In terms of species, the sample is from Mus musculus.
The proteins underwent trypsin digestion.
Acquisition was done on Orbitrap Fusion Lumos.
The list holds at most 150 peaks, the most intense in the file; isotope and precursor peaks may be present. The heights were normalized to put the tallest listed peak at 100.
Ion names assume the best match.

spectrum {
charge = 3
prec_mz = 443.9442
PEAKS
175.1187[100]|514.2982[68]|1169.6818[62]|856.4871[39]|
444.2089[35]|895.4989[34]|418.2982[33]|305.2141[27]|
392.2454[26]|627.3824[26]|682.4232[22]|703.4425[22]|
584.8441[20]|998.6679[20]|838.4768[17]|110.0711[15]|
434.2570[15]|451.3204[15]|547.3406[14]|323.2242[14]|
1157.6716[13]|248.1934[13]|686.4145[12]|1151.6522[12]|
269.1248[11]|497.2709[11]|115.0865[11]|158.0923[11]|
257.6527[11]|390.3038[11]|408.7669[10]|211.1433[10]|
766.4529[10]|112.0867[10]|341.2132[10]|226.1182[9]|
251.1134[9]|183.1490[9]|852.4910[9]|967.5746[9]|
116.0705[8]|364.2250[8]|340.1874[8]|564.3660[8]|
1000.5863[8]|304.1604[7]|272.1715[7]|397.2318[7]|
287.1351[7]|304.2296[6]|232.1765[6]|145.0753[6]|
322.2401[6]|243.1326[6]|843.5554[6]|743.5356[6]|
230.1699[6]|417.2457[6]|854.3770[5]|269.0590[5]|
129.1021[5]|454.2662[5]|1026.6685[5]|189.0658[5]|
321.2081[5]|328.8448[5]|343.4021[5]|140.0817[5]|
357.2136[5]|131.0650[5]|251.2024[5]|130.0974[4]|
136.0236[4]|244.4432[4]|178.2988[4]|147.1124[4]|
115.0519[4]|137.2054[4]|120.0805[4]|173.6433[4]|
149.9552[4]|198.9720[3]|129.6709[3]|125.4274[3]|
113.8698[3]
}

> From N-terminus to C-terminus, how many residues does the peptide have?
Peptide length = 8 residues.

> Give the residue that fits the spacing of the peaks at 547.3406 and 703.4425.
Between the peaks lies a gap of 156.1019, matching arginine (R), for which the residue mass is 156.1011.

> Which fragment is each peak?
175.1187 -> y1, 514.2982 -> y4, 895.4989 -> y7-NH3, 418.2982 -> b1, 305.2141 -> whole tag, 392.2454 -> y6^2, 627.3824 -> y5, 703.4425 -> b3, 998.6679 -> a6, 547.3406 -> b2, 686.4145 -> b3-NH3, 497.2709 -> y4-NH3, 158.0923 -> y1-NH3, 257.6527 -> y4^2, 390.3038 -> a1, 408.7669 -> b4^2, 211.1433 -> LP internal, 766.4529 -> y6-NH3, 112.0867 -> Imm-R-NH3, 183.1490 -> LP-CO internal, 340.1874 -> PLE internal, 304.1604 -> y2, 287.1351 -> y2-NH3, 243.1326 -> LE internal, 417.2457 -> y3, 1026.6685 -> b6

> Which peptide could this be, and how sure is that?
[+304.2071]-IERLPLER (99%)

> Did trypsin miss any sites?
1 missed, following R3.